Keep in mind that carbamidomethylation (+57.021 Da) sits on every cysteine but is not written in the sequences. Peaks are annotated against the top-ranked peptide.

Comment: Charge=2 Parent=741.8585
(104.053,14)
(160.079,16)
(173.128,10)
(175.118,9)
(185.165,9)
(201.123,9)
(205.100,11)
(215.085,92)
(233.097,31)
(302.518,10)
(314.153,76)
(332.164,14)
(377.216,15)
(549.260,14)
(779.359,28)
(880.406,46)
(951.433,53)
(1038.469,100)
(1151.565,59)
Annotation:
175.118	y(1)
377.216	y(3)
549.260	y(5)
779.359	y(7)
880.406	y(8)
951.433	y(9)
1038.469	y(10)
1151.565	y(11)
233.097	b(2)
332.164	b(3)
215.085	b(2)-H2O
314.153	b(3)-H2O
205.100	a(2)
173.128	int. TV-CO
201.123	int. TV
104.053	immonium M
Proposed peptide: MTVLSATTEGDTTR
Confidence: almost certain
Alternatives: none
PTMs: none; Chemical formula: C59H103N17O25S; Theoretical neutral mass: 1481.7032 Da; Mass error: -0.5 ppm; Matched intensity: 94%; Bonds covered: 9 of 13; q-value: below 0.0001; Observed mass: 1481.702 Da

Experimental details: The analysed material came from Microbacterium sp. The sample: strain: HG3. Digest: trypsin. The peptides were measured on Q Exactive HF.